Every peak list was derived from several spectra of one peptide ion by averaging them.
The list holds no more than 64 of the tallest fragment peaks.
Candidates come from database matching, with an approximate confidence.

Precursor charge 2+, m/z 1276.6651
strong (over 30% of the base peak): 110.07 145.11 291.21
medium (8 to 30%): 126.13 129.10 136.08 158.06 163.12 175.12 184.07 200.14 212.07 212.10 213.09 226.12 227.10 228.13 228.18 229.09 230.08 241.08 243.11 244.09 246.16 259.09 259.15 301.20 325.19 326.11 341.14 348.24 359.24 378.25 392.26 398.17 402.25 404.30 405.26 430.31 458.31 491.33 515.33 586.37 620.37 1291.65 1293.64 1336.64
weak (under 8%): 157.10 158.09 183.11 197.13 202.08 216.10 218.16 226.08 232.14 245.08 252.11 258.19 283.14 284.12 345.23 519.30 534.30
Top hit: [+144.1021]-TIVGALGSC[+57.0215]NSSNNSVQVEVTK[+144.1021]
Confidence: 0.90
Runners-up: -
Molecular formula: C100[13C]6H182N30[15N]2O38S
Explained intensity: 37%
Backbone bonds with an ion: 10 of 21
Residues whose order the peaks leave open: L6-S12, N13-V18
Matched peaks:
291.21  y1+
392.26  y2+
491.33  y3+
620.37  y4+
246.16  b1+
359.24  b2+
458.31  b3+
515.33  b4+
586.37  b5+
1291.65  b12+
218.16  a1+
430.31  a3+
228.13  int. VGA
145.11  cleaved tag

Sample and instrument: The sample under study is from Plasmodium falciparum. MS/MS fragmentation: HCD.